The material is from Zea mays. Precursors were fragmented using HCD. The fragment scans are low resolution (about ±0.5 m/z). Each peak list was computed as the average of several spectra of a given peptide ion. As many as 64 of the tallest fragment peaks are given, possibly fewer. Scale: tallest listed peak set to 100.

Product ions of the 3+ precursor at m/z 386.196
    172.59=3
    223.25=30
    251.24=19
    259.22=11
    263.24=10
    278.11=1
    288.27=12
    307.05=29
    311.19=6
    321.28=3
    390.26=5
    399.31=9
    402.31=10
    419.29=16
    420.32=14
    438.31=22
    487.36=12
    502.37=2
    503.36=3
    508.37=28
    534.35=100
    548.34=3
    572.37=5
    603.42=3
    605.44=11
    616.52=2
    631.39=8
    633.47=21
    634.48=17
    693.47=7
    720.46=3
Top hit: EIHGDPAYVR
How sure: 90%
Modifications: none | Elemental formula: C51H77N15O16 | Matched intensity: 36%
Fragment ions: 508.37: y4 | 605.44: y5 | 534.35: b5-H2O | 419.29: b4-H2O or y3-H2O